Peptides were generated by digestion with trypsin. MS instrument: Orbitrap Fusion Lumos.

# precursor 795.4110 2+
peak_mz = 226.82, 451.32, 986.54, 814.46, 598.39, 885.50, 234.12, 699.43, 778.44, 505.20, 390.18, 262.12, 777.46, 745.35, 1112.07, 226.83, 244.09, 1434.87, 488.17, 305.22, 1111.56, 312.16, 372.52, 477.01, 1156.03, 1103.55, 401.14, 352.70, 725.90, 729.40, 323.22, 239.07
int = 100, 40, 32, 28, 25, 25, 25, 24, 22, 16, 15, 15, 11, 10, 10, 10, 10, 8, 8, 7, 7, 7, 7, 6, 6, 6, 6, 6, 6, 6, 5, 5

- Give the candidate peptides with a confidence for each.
  #1 NFQDVTADTFK[TMTpro] (near certain, 99%)

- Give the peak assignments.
  m/z 234.12: a2
m/z 244.09: QD internal
m/z 262.12: b2
m/z 305.22: tag ion
m/z 390.18: b3
m/z 451.32: y1
m/z 488.17: b4-NH3
m/z 505.20: b4
m/z 598.39: y2
m/z 699.43: y3
m/z 814.46: y4
m/z 885.50: y5
m/z 986.54: y6

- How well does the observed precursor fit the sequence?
  Theoretical m/z 795.4102; mass error +1.0 ppm.

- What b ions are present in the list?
  b2, b3 and b4.